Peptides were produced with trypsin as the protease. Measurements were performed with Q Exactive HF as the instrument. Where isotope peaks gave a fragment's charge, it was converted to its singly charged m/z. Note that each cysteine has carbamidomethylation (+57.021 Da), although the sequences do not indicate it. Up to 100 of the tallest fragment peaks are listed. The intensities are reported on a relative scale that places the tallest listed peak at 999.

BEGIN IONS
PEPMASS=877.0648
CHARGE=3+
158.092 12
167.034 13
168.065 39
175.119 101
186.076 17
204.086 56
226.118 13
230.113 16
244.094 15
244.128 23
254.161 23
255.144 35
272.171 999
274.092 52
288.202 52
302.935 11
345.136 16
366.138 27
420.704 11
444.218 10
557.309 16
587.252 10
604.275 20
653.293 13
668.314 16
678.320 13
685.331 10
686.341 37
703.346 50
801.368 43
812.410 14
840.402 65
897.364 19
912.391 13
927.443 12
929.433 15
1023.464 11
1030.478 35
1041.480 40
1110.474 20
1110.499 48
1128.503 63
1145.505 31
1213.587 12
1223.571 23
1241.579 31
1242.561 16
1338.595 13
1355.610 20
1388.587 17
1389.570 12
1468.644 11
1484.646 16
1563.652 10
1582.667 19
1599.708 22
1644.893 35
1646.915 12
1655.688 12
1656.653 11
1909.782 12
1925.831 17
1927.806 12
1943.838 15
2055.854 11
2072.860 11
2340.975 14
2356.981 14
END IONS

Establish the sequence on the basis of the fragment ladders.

Precursor (3+) at m/z 877.0648: neutral mass 2628.173 Da.

y series, C-terminal end first, starting from the mass of water plus a proton (19.018):
y1 175.119: +156.101 = R
y2 272.171: +97.052 = P
y4 444.218: +172.047 = a gap consistent with D + G
y5 557.309: +113.091 = L/I
y6 686.341: +129.032 = E
y7 801.368: +115.027 = D
y8 929.433: +128.065 = Q
y9 1030.478: +101.045 = T
y10 1145.505: +115.027 = D
y12 1388.587: +243.082 = a gap consistent with D + Q, or E + N, or G + W
Gap between the last y ion and the whole peptide (MH+): 1240.59 = a gap of unknown composition

Series: b; read from: N-terminus; start: a proton (1.007):
b2 244.128: +243.121 = a gap consistent with D + K, or G + W, or R + S
b ion 604.275: +360.147 = a gap of unknown composition
b ion 703.346: +99.071 = V
b ion 840.402: +137.056 = H
b ion 927.443: +87.041 = S
b ion 1041.480: +114.037 = N
b ion 1128.503: +87.023 = S
b ion 1241.579: +113.076 = L/I
b ion 1599.708: +358.129 = a gap of unknown composition
b ion 1943.838: +344.130 = a gap of unknown composition

So far the sequence reads <gap 243.121><gap 360.147>VHSNSL<gap 243.082>DTQDEL<gap 172.047>PR, with masses in place of the unread parts. L stands for leucine or isoleucine, which have the same mass.

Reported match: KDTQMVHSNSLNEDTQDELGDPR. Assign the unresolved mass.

243.121 = KD (calculated 243.122)
360.147 = TQM (calculated 360.147)
243.082 = NE (calculated 243.086)
172.047 = GD (calculated 172.048)
Peptide mass: 2628.172 Da (calculated).

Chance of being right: 99%
Ions assigned: {"y1-17": 158.092, "y1": 175.119, "b2-18": 226.118, "int(TQ)": 230.113, "int(NE)": 244.094, "b2": 244.128, "y2-18": 254.161, "y2-17": 255.144, "y2": 272.171, "b7^2": 420.704, "y4": 444.218, "y5": 557.309, "b5-17": 587.252, "b5": 604.275, "b12^2": 678.320, "b6-18": 685.331, "y6": 686.341, "b6": 703.346, "y7": 801.368, "a7": 812.410, "b7": 840.402, "y8-17": 912.391, "b8": 927.443, "y8": 929.433, "b9-18": 1023.464, "y9": 1030.478, "b9": 1041.480, "b10-18": 1110.499, "b10": 1128.503, "y10": 1145.505, "b11-18": 1223.571, "b11": 1241.579, "b12-17": 1338.595, "y12": 1388.587, "y13-17": 1484.646, "b14-17": 1582.667, "b14": 1599.708, "b17-18": 1925.831, "b17": 1943.838, "b18-17": 2055.854, "b18": 2072.860, "b21-17": 2340.975}